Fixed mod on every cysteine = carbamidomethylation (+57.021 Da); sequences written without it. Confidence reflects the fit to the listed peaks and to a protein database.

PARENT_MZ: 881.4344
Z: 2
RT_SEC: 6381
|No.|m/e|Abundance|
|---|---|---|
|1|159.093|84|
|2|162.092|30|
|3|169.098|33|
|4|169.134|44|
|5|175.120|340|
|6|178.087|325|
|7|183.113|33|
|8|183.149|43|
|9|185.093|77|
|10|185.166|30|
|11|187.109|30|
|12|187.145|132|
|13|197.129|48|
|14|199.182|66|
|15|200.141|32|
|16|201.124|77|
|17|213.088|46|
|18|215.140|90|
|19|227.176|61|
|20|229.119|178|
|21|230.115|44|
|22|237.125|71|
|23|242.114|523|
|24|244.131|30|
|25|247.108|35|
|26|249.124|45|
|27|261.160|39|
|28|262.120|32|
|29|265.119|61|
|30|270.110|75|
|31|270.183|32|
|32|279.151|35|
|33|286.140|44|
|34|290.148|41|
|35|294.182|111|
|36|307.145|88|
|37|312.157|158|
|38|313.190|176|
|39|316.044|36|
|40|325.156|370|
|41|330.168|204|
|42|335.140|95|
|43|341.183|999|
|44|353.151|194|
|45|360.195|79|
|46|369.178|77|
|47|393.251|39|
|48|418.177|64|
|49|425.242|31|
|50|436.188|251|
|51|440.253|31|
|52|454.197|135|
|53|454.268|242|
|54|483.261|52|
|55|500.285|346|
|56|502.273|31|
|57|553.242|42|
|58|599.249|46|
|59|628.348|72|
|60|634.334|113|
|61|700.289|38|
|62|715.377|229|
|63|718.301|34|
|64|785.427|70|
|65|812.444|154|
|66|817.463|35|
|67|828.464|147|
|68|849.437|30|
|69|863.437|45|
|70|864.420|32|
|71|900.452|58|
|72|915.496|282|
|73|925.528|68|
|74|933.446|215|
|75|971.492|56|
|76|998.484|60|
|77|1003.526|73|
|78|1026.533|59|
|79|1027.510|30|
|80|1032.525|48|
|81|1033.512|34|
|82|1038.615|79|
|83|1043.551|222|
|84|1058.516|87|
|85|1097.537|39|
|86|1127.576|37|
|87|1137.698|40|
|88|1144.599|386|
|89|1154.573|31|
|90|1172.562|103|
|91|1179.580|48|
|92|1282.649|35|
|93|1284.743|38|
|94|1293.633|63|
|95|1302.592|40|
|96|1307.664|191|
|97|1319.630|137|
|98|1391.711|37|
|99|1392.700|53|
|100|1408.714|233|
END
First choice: IDTIFNSADGSTFVFK (0.90)
Molecular formula: C81H120N18O26; Monoisotopic mass: 1760.8621 Da; From protein: Peptidase metallopeptidase domain-containing protein (100144547, A0A8R2G916); Position in protein: 345-360; Species: Bombyx mori
Fragment annotation: 201.124 [a2] | 229.119 [b2] | 294.182 [y2] | 312.157 [b3-H2O] | 330.168 [b3] | 393.251 [y3] | 425.242 [b4-H2O] | 785.427 [y7] | 900.452 [y8] | 971.492 [y9] | 1058.516 [y10] | 1172.562 [y11] | 1319.630 [y12]

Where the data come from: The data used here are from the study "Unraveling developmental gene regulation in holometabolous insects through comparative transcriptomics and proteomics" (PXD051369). Taxon: Bombyx mori. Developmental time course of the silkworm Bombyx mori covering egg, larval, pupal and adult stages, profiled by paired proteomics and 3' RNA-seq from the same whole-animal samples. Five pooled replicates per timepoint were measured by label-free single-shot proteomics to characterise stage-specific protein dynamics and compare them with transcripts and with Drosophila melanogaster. Sample conditions: material: whole animal; time: pupa, day 3 post-pupation; stage: pupa. Proteolytic enzyme: trypsin. Run on Orbitrap Exploris 480, fragmented with HCD.